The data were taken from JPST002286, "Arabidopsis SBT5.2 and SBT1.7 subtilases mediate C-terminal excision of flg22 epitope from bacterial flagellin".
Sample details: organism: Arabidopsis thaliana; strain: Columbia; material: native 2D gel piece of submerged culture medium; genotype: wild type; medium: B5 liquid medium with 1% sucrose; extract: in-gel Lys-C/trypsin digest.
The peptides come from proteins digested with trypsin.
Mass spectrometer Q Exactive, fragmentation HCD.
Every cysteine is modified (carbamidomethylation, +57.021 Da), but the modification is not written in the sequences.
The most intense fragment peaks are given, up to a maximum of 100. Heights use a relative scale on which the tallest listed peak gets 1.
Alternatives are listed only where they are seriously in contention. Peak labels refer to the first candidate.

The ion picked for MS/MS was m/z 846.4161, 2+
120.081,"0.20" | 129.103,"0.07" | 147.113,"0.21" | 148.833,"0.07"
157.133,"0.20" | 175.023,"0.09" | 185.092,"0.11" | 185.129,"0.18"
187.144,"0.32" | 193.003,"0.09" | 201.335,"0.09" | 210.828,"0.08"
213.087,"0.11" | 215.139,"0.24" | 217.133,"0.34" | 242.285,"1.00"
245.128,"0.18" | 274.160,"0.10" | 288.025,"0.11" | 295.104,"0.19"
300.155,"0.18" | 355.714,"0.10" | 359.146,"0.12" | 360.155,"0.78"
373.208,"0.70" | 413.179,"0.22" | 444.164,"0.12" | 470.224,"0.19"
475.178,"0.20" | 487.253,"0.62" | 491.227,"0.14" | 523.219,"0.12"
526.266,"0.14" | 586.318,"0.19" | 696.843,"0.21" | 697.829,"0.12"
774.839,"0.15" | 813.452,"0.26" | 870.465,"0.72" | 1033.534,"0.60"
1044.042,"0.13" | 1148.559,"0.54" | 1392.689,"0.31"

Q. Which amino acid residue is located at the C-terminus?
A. Lysine, symbol K.

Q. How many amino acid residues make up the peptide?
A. Its length is 16 residues.

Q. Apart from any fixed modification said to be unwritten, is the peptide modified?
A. No, nothing to report.

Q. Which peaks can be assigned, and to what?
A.
Imm-F 120.081
y1-H2O 129.103
y1 147.113
a2 157.133
internal-DP-CO 185.092
b2 185.129
internal-DP 213.087
internal-PF-CO 217.133
internal-PF 245.128
b3 300.155
internal-DPF 360.155
y3 373.208
y4-NH3 470.224
y4 487.253
internal-PFDY 523.219
b5-H2O 526.266
y5 586.318
y13^2 696.843
y8 813.452
y9 870.465
y10 1033.534
y11 1148.559
y13 1392.689

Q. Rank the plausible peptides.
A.
1. LADPFDYGGGLVNPEK | 0.99

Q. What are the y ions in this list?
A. y1, y3, y4, y5, y8, y9, y10, y11 and y13.

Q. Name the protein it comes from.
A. Subtilisin-like protease SBT3.6 (SBT3.6, Q8L7I2, Arabidopsis thaliana), residues 608 to 623; the same sequence is also encoded elsewhere (other genes: 14).